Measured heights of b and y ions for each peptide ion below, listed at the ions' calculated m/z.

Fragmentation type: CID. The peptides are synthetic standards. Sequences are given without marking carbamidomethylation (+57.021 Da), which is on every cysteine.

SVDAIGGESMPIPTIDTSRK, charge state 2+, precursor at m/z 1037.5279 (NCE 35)
302.1347 ... 1 b3
303.2139 ... 1 y2
373.1718 ... 5 b4
390.2459 ... 1 y3
486.2558 ... 3 b5
491.2936 ... 16 y4
543.2773 ... 2 b6
564.3246 ... 1 y10^2
600.2988 ... 2 b7
606.3206 ... 11 y5
629.8448 ... 1 y11^2
673.3608 ... 1 y12^2
719.4046 ... 4 y6
729.3414 ... 3 b8
737.8821 ... 1 y13^2
766.3929 ... 4 y14^2
794.9036 ... 12 y15^2
816.3734 ... 3 b9
820.4523 ... 2 y7
851.4456 ... 7 y16^2
886.9642 ... 35 y17^2
917.5051 ... 100 y8
944.4777 ... 12 y18^2
947.4139 ... 6 b10
1030.5891 ... 2 y9
1044.4667 ... 1 b11
1127.6418 ... 80 y10
1157.5507 ... 7 b12
1254.6035 ... 1 b13
1258.6824 ... 12 y11
1345.7144 ... 23 y12
1355.6511 ... 1 b14
1468.7352 ... 1 b15
1474.7570 ... 3 y13
1531.7784 ... 7 y14
1583.7622 ... 5 b16
1588.7999 ... 25 y15
1684.8098 ... 1 b17
1701.8840 ... 3 y16
1771.8418 ... 1 b18
1772.9211 ... 1 y17
1887.9480 ... 1 y18
1927.9430 ... 1 b19

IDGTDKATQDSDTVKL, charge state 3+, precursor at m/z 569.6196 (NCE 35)
180.1363 ... 1 y3^2
229.1183 ... 4 b2
260.1969 ... 4 y2
286.1397 ... 1 b3
288.1736 ... 2 y5^2
351.1768 ... 2 b7^2
359.2653 ... 3 y3
387.1874 ... 2 b4
389.2031 ... 4 y7^2
453.2324 ... 5 y8^2
460.3130 ... 4 y4
502.2144 ... 3 b5
503.7562 ... 100 y9^2
523.2435 ... 4 b10^2
539.2748 ... 6 y10^2
566.7595 ... 1 b11^2
575.3399 ... 4 y5
603.3223 ... 1 y11^2
624.2729 ... 3 b12^2
630.3093 ... 5 b6
662.3719 ... 1 y6
674.7968 ... 15 b13^2
701.3464 ... 3 b7
711.3596 ... 3 y13^2
724.3310 ... 21 b14^2
739.8703 ... 7 y14^2
777.3989 ... 7 y7
788.3785 ... 22 b15^2
797.3837 ... 8 y15^2
802.3941 ... 2 b8
905.4575 ... 2 y8
930.4527 ... 1 b9
1006.5051 ... 4 y9
1045.4796 ... 1 b10
1077.5422 ... 1 y10
1132.5117 ... 1 b11
1205.6372 ... 1 y11

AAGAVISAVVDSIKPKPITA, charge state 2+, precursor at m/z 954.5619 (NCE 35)
271.1401 ... 2 b4
304.1867 ... 1 y3
370.2085 ... 15 b5
401.2395 ... 37 y4
483.2926 ... 13 b6
529.3344 ... 8 y5
535.3162 ... 1 y10^2
570.3246 ... 9 b7
626.3872 ... 100 y6
634.3846 ... 1 y12^2
641.3617 ... 19 b8
690.3983 ... 1 b15^2
713.4192 ... 6 y14^2
740.4301 ... 37 b9
754.4457 ... 79 b16^2
754.4822 ... 79 y7
819.4955 ... 8 y16^2
839.4985 ... 31 b10
855.0140 ... 2 y17^2
867.5662 ... 24 y8
883.5247 ... 17 y18^2
910.0380 ... 4 b19^2
954.5255 ... 3 b11
954.5983 ... 3 y9
1041.5575 ... 12 b12
1069.6252 ... 71 y10
1154.6416 ... 17 b13
1168.6936 ... 96 y11
1267.7620 ... 61 y12
1282.7366 ... 6 b14
1338.7991 ... 35 y13
1379.7893 ... 3 b15
1425.8312 ... 73 y14
1507.8843 ... 43 b16
1538.9152 ... 34 y15
1637.9836 ... 5 y16
1718.0211 ... 1 b18
1766.0422 ... 1 y18
1837.0793 ... 1 y19

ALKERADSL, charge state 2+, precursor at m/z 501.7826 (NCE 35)
185.1284 ... 6 b2
219.1339 ... 8 y2
281.1532 ... 1 y5^2
299.6872 ... 1 b5^2
313.2234 ... 1 b3
334.1609 ... 1 y3
335.2057 ... 2 b6^2
345.6745 ... 1 y6^2
392.7192 ... 45 b7^2
405.1980 ... 1 y4
409.7220 ... 100 y7^2
436.2352 ... 16 b8^2
442.2660 ... 7 b4
466.2640 ... 27 y8^2
561.2991 ... 16 y5
598.3671 ... 4 b5
669.4042 ... 5 b6
690.3417 ... 49 y6
784.4312 ... 15 b7
818.4366 ... 39 y7
871.4632 ... 2 b8
931.5208 ... 1 y8

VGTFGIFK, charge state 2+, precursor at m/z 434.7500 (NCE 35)
147.1128 ... 9 y1
157.0972 ... 26 b2
232.6470 ... 1 y4^2
258.1448 ... 16 b3
294.1812 ... 21 y2
306.1812 ... 3 y5^2
356.7050 ... 22 y6^2
385.2158 ... 2 y7^2
405.2133 ... 6 b4
407.2653 ... 4 y3
462.2347 ... 1 b5
464.2867 ... 33 y4
575.3188 ... 9 b6
611.3552 ... 46 y5
712.4028 ... 100 y6
722.3872 ... 10 b7
769.4243 ... 90 y7

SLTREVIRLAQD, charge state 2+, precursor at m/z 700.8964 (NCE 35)
201.1234 ... 1 b2
262.1034 ... 3 y2
302.1711 ... 1 b3
333.1405 ... 1 y3
343.6952 ... 1 b6^2
358.2085 ... 1 y6^2
400.2372 ... 1 b7^2
446.2245 ... 1 y4
458.2722 ... 6 b4
472.2640 ... 1 y8^2
478.2878 ... 20 b8^2
534.8298 ... 7 b9^2
550.3146 ... 4 y9^2
570.3484 ... 20 b10^2
587.3148 ... 7 b5
600.8384 ... 6 y10^2
602.3256 ... 12 y5
634.3777 ... 100 b11^2
657.3804 ... 3 y11^2
686.3832 ... 17 b6
715.4097 ... 10 y6
799.4672 ... 13 b7
814.4781 ... 14 y7
943.5208 ... 19 y8
955.5684 ... 1 b8
1099.6218 ... 1 y9
1139.6896 ... 1 b10

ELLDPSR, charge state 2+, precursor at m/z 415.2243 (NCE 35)
175.1190 ... 1 y1
237.6190 ... 1 y4^2
243.1339 ... 4 b2
262.1510 ... 2 y2
294.1610 ... 13 y5^2
356.2180 ... 2 b3
359.2037 ... 100 y3
471.2449 ... 2 b4
474.2307 ... 29 y4
568.2977 ... 1 b5
587.3148 ... 11 y5
655.3297 ... 1 b6
700.3988 ... 1 y6

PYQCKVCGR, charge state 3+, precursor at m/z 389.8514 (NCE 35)
175.1190 ... 15 y1
196.5892 ... 1 y3^2
232.1404 ... 8 y2
246.1234 ... 9 y4^2
261.1234 ... 20 b2
339.1574 ... 6 b5^2
390.1862 ... 1 y6^2
392.1711 ... 1 y3
454.2155 ... 36 y7^2
491.2395 ... 26 y4
497.2177 ... 4 b8^2
535.7471 ... 100 y8^2
549.2126 ... 8 b4
619.3344 ... 2 y5
677.3076 ... 7 b5
776.3760 ... 1 b6
779.3651 ... 3 y6

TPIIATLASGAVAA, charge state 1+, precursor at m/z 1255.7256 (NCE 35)
425.2758 ... 1 b4
496.3130 ... 1 b5
546.2882 ... 1 y7
597.3607 ... 10 b6
659.3723 ... 6 y8
710.4447 ... 26 b7
781.4818 ... 5 b8
831.4570 ... 1 y10
868.5139 ... 5 b9
925.5353 ... 6 b10
944.5411 ... 1 y11
996.5724 ... 1 b11
1057.6252 ... 1 y12
1095.6409 ... 13 b12
1154.6780 ... 2 y13
1166.6780 ... 100 b13

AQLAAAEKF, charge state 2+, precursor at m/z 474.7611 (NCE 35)
166.0863 ... 22 y1
200.1030 ... 54 b2
283.1526 ... 1 y5^2
294.1812 ... 16 y2
313.1870 ... 31 b3
318.6712 ... 1 y6^2
375.2133 ... 1 y7^2
384.2242 ... 18 b4
392.2216 ... 9 b8^2
423.2238 ... 9 y3
439.2425 ... 5 y8^2
455.2613 ... 17 b5
494.2609 ... 22 y4
526.2984 ... 8 b6
565.2980 ... 34 y5
636.3351 ... 68 y6
655.3409 ... 29 b7
749.4192 ... 100 y7
783.4359 ... 35 b8
877.4778 ... 1 y8

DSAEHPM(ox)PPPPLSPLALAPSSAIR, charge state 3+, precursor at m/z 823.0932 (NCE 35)
267.1557 ... 1 y5^2
274.1034 ... 1 b3
288.2030 ... 1 y2
315.6821 ... 1 y6^2
319.1324 ... 1 b6^2
351.2007 ... 1 y7^2
359.2401 ... 1 y3
403.1460 ... 1 b4
441.1765 ... 1 b8^2
443.2613 ... 1 y9^2
446.2722 ... 1 y4
489.7029 ... 1 b9^2
499.8033 ... 1 y10^2
533.3042 ... 1 y5
538.2293 ... 1 b10^2
540.2049 ... 1 b5
548.3297 ... 16 y11^2
586.7557 ... 1 b11^2
591.8457 ... 5 y12^2
630.3569 ... 81 y6
637.2576 ... 1 b6
643.2977 ... 4 b12^2
648.3877 ... 1 y13^2
686.8137 ... 13 b13^2
696.9141 ... 1 y14^2
701.3940 ... 36 y7
735.3401 ... 3 b14^2
745.4405 ... 2 y15^2
784.2930 ... 8 b7
791.8821 ... 25 b15^2
793.9669 ... 3 y16^2
814.4781 ... 20 y8
827.4007 ... 7 b16^2
842.4932 ... 3 y17^2
881.3458 ... 1 b8
883.9427 ... 51 b17^2
885.5153 ... 31 y9
919.4613 ... 100 b18^2
964.5374 ... 1 y19^2
978.3986 ... 1 b9
998.5993 ... 5 y10
1011.5037 ... 1 b20^2
1055.0197 ... 1 b21^2
1075.4513 ... 1 b10
1090.5382 ... 1 b22^2
1095.6521 ... 8 y11
1097.5881 ... 2 y21^2
1147.0803 ... 1 b23^2
1172.5040 ... 1 b11
1176.6227 ... 1 y23^2
1182.6841 ... 2 y12
1285.5881 ... 4 b12
1295.7682 ... 1 y13
1372.6201 ... 9 b13
1392.8209 ... 1 y14
1489.8737 ... 1 y15
1582.7570 ... 1 b15
1837.9153 ... 1 b18

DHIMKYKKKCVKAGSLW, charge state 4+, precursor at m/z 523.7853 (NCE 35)
205.0972 ... 87 y1
209.1091 ... 1 b5^3
253.0931 ... 34 b2
306.1618 ... 1 b7^3
313.1600 ... 1 b5^2
318.1812 ... 5 y2
331.1870 ... 1 y6^2
350.1918 ... 1 y9^3
366.1772 ... 16 b3
380.7213 ... 1 y7^2
391.5585 ... 5 b9^3
392.8901 ... 1 y10^3
394.6916 ... 1 b6^2
405.2133 ... 1 y3
435.5884 ... 1 y11^3
444.9020 ... 1 b10^3
458.7391 ... 5 b7^2
460.7366 ... 2 y8^2
462.2347 ... 4 y4
477.9248 ... 5 b11^3
489.9429 ... 11 y12^3
497.2177 ... 14 b4
532.6412 ... 2 y13^3
544.3022 ... 4 b13^3
563.3093 ... 7 b14^3
576.3214 ... 10 y14^3
586.8340 ... 17 b9^2
588.8315 ... 6 y10^2
592.3200 ... 100 b15^3
652.8790 ... 4 y11^2
659.7023 ... 2 y16^3
661.3668 ... 3 y6
666.8494 ... 1 b10^2
716.3836 ... 16 b11^2
734.4106 ... 9 y12^2
760.4352 ... 2 y7
780.4311 ... 11 b12^2
788.3760 ... 2 b6
798.4581 ... 2 y13^2
815.9496 ... 8 b13^2
844.4604 ... 10 b14^2
863.9784 ... 2 y14^2
887.9764 ... 3 b15^2
916.4709 ... 2 b7
920.4658 ... 2 y8
920.5204 ... 2 y15^2
1044.5659 ... 1 b8
1048.5608 ... 1 y9
1176.6558 ... 1 y10

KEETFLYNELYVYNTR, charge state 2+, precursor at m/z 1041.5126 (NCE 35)
387.1874 ... 8 b3
390.2096 ... 12 y3
488.2351 ... 7 b4
513.2505 ... 1 b8^2
529.2693 ... 1 y8^2
553.2729 ... 64 y4
577.7719 ... 2 b9^2
586.2908 ... 3 y9^2
634.3139 ... 3 b10^2
635.3035 ... 23 b5
652.3413 ... 77 y5
724.3644 ... 3 y11^2
748.3876 ... 30 b6
765.3798 ... 4 b12^2
815.4046 ... 85 y6
848.4225 ... 3 y13^2
903.9329 ... 3 b14^2
911.4509 ... 36 b7
928.4887 ... 65 y7
954.4567 ... 2 b15^2
977.4651 ... 15 y15^2
1025.4939 ... 36 b8
1057.5312 ... 36 y8
1154.5364 ... 28 b9
1171.5742 ... 93 y9
1267.6205 ... 26 b10
1334.6376 ... 100 y10
1430.6838 ... 21 b11
1447.7216 ... 40 y11
1529.7522 ... 19 b12
1594.7900 ... 15 y12
1692.8156 ... 6 b13
1695.8376 ... 7 y13
1806.8585 ... 1 b14
1824.8802 ... 3 y14
1953.9229 ... 1 y15